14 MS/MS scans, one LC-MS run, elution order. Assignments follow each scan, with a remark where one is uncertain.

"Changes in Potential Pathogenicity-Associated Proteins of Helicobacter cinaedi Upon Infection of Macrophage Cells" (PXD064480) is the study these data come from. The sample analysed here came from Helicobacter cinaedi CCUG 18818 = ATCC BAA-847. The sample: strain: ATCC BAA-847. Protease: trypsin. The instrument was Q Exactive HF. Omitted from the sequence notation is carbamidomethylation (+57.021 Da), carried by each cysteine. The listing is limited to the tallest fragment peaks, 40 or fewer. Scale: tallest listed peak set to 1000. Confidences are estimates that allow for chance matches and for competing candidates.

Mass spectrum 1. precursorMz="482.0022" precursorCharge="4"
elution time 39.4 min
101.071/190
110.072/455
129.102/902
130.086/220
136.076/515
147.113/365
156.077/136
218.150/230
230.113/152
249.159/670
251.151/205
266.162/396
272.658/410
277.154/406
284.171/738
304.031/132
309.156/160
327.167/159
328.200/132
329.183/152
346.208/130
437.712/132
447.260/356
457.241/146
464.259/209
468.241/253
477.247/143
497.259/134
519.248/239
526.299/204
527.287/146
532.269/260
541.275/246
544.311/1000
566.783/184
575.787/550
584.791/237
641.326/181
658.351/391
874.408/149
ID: IYLHTHSTQSVNPTQAK
P(correct): 0.99
Theoretical neutral mass: 1923.9803 Da
Share of listed intensity explained: 77%
Residues whose order the peaks leave open: I1-Y2, L3-T8
Ions assigned:
Q immonium	101.07
H immonium	110.07
y1-H2O	129.10
y1-NH3	130.09
Y immonium	136.08
y1	147.11
y2	218.15
internal TQ	230.11
a2	249.16
internal LH	251.15
y5++	272.66
b2	277.15
internal PTQ-H2O	309.16
internal PTQ	327.17
y3-H2O	328.20
y3-NH3	329.18
y3	346.21
y4	447.26
b8-H2O++	468.24
b8++	477.25
y5-H2O	526.30
b9-H2O++	532.27
b9++	541.28
y5	544.31
b10-H2O++	575.79
b10++	584.79
y6-NH3	641.33
y6	658.35

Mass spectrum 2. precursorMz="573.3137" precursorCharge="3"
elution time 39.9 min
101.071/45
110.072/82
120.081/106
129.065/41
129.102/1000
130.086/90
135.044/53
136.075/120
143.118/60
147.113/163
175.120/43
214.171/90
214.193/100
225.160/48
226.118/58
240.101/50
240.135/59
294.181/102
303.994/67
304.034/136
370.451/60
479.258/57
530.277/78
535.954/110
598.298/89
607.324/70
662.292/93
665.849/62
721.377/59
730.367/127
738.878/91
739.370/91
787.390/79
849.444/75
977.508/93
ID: LKEQNKQELQNAFK
P(correct): 0.99
Theoretical neutral mass: 1716.9159 Da
Share of listed intensity explained: 61%
Residues whose order the peaks leave open: L1-K2, E3-K6, E8-L9, N11-A12
Ions assigned:
Q immonium	101.07
F immonium	120.08
y1-H2O	129.10
y1-NH3	130.09
y1	147.11
a2	214.19
b2-NH3	225.16
y4++	240.14
y2	294.18
y4	479.26
y5	607.32
y11-NH3++	665.85
y12-NH3++	730.37
y12++	738.88
y7	849.44
y8	977.51

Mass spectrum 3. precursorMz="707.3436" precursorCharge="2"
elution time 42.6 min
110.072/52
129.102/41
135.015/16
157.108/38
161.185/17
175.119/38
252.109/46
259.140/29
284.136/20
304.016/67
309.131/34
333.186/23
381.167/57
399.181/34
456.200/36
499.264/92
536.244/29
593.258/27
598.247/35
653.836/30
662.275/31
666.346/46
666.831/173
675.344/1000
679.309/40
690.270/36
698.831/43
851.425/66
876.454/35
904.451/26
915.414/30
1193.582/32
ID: RQVDELYSM(ox)TR
P(correct): 0.90
Theoretical neutral mass: 1412.6718 Da
Share of listed intensity explained: 62%
Residues whose order the peaks leave open: R1-D4, E5-Y7, S8-T10
Ions assigned:
y1-H2O	157.11
y1	175.12
y2-NH3	259.14
b4	499.26
prec-CH4SO++	675.34
prec-NH3++	698.83
y7-CH4SO	851.43
a7	876.45
b7	904.45
y7	915.41
y10-CH4SO	1193.58

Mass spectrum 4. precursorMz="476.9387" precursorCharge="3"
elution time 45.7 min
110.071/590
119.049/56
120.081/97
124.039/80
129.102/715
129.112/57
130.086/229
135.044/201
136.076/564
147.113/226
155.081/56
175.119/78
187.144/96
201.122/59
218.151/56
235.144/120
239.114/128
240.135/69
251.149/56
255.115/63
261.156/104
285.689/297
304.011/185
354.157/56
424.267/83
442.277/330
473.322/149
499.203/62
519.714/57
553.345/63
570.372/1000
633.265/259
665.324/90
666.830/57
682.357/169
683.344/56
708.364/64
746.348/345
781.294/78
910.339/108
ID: KM(ox)GNEGLIPGLRK
P(correct): 0.90
Theoretical neutral mass: 1427.7919 Da
Share of listed intensity explained: 47%
Residues whose order the peaks leave open: K1-G6, G10-R12
Ions assigned:
y1-H2O	129.10
R immonium	129.11
y1-NH3	130.09
y1	147.11
y5++	285.69
internal PGLR	424.27
y4	473.32
y5-NH3	553.35
y5	570.37
b6	633.27
b7	746.35

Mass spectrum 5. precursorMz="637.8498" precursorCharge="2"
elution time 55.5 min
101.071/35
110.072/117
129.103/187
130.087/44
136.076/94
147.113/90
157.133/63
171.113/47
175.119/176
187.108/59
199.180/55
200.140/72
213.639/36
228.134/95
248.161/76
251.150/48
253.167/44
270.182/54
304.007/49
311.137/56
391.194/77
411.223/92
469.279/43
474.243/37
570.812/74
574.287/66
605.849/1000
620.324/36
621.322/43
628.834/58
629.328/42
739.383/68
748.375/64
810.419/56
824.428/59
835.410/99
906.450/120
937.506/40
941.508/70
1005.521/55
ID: IRDNM(ox)LELVR
P(correct): 0.60
Ions assigned:
y1	175.12
b2-NH3	253.17
prec-CH4SO++	605.85
prec-H2O++	628.83
prec-NH3++	629.33
b7-CH4SO	824.43
b8-CH4SO	937.51
y8-CH4SO	941.51
y8	1005.52

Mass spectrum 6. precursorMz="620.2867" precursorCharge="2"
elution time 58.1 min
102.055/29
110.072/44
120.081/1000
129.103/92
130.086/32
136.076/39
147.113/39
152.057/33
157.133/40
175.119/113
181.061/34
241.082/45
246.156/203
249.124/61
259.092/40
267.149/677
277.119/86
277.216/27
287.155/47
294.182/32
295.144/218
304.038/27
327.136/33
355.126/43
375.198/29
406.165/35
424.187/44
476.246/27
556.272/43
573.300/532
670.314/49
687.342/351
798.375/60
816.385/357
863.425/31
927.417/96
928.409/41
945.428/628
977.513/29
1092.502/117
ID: FFEENPTEAR
P(correct): 0.99
Theoretical neutral mass: 1238.5568 Da
Share of listed intensity explained: 89%
Residues whose order the peaks leave open: none
Ions assigned:
E immonium	102.06
F immonium	120.08
y1	175.12
internal EE-H2O	241.08
y2	246.16
internal FE-CO	249.12
internal EE	259.09
a2	267.15
internal FE	277.12
y5++	287.16
b2	295.14
y3	375.20
b3	424.19
y4	476.25
y5-NH3	556.27
y5	573.30
y6-NH3	670.31
y6	687.34
y7-H2O	798.38
y7	816.39
y8-H2O	927.42
y8-NH3	928.41
y8	945.43
y9	1092.50

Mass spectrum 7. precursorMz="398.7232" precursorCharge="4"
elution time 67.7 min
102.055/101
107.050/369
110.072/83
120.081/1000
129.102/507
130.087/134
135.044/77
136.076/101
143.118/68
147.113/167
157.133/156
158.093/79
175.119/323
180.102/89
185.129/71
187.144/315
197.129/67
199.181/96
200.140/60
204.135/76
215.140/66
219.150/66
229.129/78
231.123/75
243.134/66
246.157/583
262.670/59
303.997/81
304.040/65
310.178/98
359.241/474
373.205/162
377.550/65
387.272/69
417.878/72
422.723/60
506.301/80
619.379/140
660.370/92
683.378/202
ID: LKEKEELESFIAR
P(correct): 0.90
Theoretical neutral mass: 1590.8617 Da
Share of listed intensity explained: 41%
Residues whose order the peaks leave open: L1-S9
Ions assigned:
E immonium	102.06
F immonium	120.08
y1-NH3	158.09
y1	175.12
y2-NH3	229.13
y2	246.16
y3	359.24
y4	506.30

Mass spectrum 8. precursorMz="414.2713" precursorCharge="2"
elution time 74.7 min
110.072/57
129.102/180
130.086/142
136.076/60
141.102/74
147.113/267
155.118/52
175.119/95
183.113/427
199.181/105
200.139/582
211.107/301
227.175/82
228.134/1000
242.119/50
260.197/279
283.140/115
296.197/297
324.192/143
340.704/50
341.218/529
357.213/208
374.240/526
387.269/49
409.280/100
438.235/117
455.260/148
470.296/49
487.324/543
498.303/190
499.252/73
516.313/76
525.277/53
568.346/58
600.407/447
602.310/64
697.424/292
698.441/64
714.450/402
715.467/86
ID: LNIINIK
P(correct): 0.99
Theoretical neutral mass: 826.5276 Da
Share of listed intensity explained: 75%
Residues whose order the peaks leave open: none
Ions assigned:
y1-H2O	129.10
y1-NH3	130.09
y1	147.11
internal II-CO	199.18
a2	200.14
b2-NH3	211.11
internal II	227.18
b2	228.13
y2	260.20
b3-NH3	324.19
b3	341.22
y3-NH3	357.21
y3	374.24
internal NIIN	455.26
y4-NH3	470.30
y4	487.32
b5	568.35
y5	600.41
y6-NH3	697.42
y6	714.45

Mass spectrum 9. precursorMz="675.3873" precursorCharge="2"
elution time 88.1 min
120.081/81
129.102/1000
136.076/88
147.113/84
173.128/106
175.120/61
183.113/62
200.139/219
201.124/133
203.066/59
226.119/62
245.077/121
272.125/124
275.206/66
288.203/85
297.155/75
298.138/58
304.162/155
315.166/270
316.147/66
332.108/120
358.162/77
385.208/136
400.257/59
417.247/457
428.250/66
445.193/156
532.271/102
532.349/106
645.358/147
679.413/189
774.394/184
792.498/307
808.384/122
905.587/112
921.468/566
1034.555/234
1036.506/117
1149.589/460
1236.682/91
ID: LSDEILFGSLKK
P(correct): 0.99
Theoretical neutral mass: 1348.7602 Da
Share of listed intensity explained: 41%
Residues whose order the peaks leave open: G8-L10
Ions assigned:
F immonium	120.08
y1-H2O	129.10
y1	147.11
a2	173.13
b2-H2O	183.11
b2	201.12
y2	275.21
b3-H2O	298.14
b3	316.15
internal SDE	332.11
internal DEI	358.16
b4	445.19
y5	532.35
y6	679.41
y7	792.50
y8	905.59
y11	1236.68
Probably co-isolated: AKDIFEIDERI/2 at m/z 674.86, with b2 200.14, y2 288.20, b3 315.17, y3 417.25, b4 428.25, y4 532.27, y5 645.36, y6 774.39, y7 921.47, y8 1034.56

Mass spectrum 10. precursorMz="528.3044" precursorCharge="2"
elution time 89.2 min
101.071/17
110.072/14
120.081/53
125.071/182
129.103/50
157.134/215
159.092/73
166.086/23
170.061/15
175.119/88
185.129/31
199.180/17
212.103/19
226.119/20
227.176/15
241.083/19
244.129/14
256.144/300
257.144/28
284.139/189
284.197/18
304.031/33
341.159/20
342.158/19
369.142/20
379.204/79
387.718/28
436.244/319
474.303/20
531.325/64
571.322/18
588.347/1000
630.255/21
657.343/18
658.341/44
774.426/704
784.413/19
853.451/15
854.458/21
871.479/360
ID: AIPWGGSLVR
P(correct): 0.99
Theoretical neutral mass: 1054.5924 Da
Share of listed intensity explained: 84%
Residues whose order the peaks leave open: A1-I2, S7-V9
Ions assigned:
a2	157.13
W immonium	159.09
y1	175.12
b2	185.13
internal PW-CO	256.14
internal PW	284.14
internal PWG	341.16
y7-NH3++	379.20
y7++	387.72
y8++	436.24
y4	474.30
y5	531.33
y6-NH3	571.32
y6	588.35
y7	774.43
y8-NH3	854.46
y8	871.48

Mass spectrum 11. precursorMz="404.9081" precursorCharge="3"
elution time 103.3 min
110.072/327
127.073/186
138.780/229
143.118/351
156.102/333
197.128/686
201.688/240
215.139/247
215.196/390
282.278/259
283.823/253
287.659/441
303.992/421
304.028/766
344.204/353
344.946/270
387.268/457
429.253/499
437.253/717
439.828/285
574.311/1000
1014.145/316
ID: ELLGLLHYVR
P(correct): 0.90
Theoretical neutral mass: 1211.7026 Da
Share of listed intensity explained: 40%
Residues whose order the peaks leave open: E1-L3, G4-L5, Y8-R10
Ions assigned:
H immonium	110.07
a2	215.14
y4++	287.66
y5++	344.20
y7++	429.25
y3	437.25
y4	574.31

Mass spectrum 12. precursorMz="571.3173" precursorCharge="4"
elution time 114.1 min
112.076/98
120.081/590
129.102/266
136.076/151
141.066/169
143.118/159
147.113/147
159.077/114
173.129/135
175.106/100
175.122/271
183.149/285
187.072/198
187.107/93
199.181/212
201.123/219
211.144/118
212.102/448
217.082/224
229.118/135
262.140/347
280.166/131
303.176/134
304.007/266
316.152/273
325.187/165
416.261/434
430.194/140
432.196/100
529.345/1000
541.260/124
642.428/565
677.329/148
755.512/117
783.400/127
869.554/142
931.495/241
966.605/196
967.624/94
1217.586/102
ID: ADFTKNPQSIDVPNLLLLQR
P(correct): 0.99
Theoretical neutral mass: 2281.2430 Da
Share of listed intensity explained: 61%
Residues whose order the peaks leave open: A1-D2, F3-N6, P7-D11
Ions assigned:
F immonium	120.08
a2	159.08
internal SI-CO	173.13
y1	175.12
b2	187.07
internal SI	201.12
internal NP	212.10
internal ID	229.12
y2	303.18
internal SID	316.15
internal PNL	325.19
y3	416.26
y4	529.35
internal PQSID	541.26
y5	642.43
b6	677.33
y6	755.51
y7	869.55
y8	966.61
b11	1217.59

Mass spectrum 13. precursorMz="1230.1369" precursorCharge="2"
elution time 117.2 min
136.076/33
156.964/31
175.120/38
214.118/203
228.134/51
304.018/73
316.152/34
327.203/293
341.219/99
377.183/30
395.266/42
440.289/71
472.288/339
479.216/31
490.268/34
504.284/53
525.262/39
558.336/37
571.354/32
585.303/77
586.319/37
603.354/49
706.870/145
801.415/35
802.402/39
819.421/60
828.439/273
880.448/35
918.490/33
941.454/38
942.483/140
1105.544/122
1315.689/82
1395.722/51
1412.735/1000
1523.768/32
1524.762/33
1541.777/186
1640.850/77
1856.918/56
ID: VNLLYSEVEPPIYNPCVPLSR
P(correct): 0.99
Theoretical neutral mass: 2458.2566 Da
Share of listed intensity explained: 91%
Residues whose order the peaks leave open: V1-N2, S6-E7, P11-I12, P15-C16, P18-S20
Ions assigned:
Y immonium	136.08
y1	175.12
b2	214.12
internal NL	228.13
internal SEV	316.15
b3	327.20
internal NLL	341.22
b4	440.29
y4	472.29
internal YSEV	479.22
internal NLLY	504.28
y5	571.35
internal PPIYN	585.30
b5-NH3	586.32
b5	603.35
y12++	706.87
b7-H2O	801.42
b7-NH3	802.40
b7	819.42
y7	828.44
b8	918.49
y8	942.48
y9	1105.54
y11	1315.69
y12-NH3	1395.72
y12	1412.74
y13-H2O	1523.77
y13-NH3	1524.76
y13	1541.78
y14	1640.85
y16	1856.92

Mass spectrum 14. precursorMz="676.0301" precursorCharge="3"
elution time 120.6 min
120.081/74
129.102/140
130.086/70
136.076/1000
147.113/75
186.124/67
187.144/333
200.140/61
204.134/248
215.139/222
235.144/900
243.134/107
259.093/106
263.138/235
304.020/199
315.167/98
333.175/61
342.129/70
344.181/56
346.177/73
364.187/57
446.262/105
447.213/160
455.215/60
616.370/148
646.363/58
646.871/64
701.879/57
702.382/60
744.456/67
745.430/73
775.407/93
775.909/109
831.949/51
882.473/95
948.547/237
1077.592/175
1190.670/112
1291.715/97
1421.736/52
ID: YVTLEETLEGFKGILEGK
P(correct): 0.99
Theoretical neutral mass: 2025.0670 Da
Share of listed intensity explained: 88%
Residues whose order the peaks leave open: Y1-V2, G10-F11, G13-I14
Ions assigned:
F immonium	120.08
y1-H2O	129.10
y1-NH3	130.09
Y immonium	136.08
y1	147.11
y2-H2O	186.12
internal TL-CO	187.14
y2	204.13
internal TL	215.14
a2	235.14
internal LE	243.13
internal EE	259.09
b2	263.14
y3-H2O	315.17
y3	333.18
internal TLE	344.18
b3-H2O	346.18
b3	364.19
y4	446.26
y6	616.37
y12++	646.36
y13-H2O++	701.88
y13-NH3++	702.38
y7	744.46
y14++	775.41
y14++ iso1	775.91
y15++	831.95
y16++	882.47
y9	948.55
y10	1077.59
y11	1190.67
y12	1291.72